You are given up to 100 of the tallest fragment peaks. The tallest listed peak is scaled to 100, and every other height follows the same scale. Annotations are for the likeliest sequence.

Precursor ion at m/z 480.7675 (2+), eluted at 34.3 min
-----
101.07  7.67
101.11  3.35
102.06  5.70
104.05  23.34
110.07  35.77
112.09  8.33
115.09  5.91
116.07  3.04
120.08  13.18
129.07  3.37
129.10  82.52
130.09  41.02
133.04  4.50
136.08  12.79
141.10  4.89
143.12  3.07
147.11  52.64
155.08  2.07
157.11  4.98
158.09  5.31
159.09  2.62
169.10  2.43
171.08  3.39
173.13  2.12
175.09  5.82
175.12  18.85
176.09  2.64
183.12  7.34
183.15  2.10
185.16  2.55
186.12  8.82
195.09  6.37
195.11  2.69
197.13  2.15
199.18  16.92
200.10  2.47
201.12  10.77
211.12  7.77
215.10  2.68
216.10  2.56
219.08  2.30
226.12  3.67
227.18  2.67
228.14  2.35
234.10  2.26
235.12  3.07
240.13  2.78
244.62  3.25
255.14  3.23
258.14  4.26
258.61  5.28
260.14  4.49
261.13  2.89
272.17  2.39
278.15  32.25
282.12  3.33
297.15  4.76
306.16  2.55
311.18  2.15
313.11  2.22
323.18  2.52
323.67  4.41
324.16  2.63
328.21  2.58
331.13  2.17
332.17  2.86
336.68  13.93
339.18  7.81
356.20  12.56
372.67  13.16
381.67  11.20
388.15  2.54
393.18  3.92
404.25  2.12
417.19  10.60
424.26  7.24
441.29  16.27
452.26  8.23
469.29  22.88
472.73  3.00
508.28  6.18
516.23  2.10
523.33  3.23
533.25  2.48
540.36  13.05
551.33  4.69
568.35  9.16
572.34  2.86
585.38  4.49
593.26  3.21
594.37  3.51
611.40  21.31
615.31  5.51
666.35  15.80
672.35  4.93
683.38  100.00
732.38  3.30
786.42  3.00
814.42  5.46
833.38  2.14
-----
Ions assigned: 147.11 = y1; 278.15 = y2; 393.18 = y3; 228.14 = b2; 356.20 = b3; 469.29 = b4; 568.35 = b5; 683.38 = b6; 814.42 = b7; 129.10 = y1-18; 130.09 = y1-17; 260.14 = y2-18; 261.13 = y2-17; 786.42 = y7-18; 211.12 = b2-17; 339.18 = b3-17; 452.26 = b4-17; 551.33 = b5-17; 666.35 = b6-17; 328.21 = a3; 441.29 = a4; 540.36 = a5; 101.07 = immonium Q; 101.11 = immonium K; 104.05 = immonium M; 112.09 = immonium R-17
Proposed peptides: {"RAQLVDMK": "secure, 99%"}
Elemental formula: C40H73N13O12S
Theoretical neutral mass: 959.5222 Da
Explained intensity: 55%
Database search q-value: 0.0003
Protein match: Fibrinogen alpha chain (FGA, P02671)
Residues: 160-167
Organism: Homo sapiens

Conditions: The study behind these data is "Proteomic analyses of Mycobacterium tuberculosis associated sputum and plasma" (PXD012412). Organisms in this study: Mycobacterium tuberculosis and Homo sapiens. Proteins digested by filter-aided sample preparation (FASP) with trypsin; shotgun LC-MS/MS on an Ultimate 3000 nano-LC coupled to a Q Exactive mass spectrometer, data-dependent acquisition. Sample details: extract: FASP tryptic digest. The peptides result from digestion with trypsin. The spectra come from Q Exactive, and fragmentation was by HCD.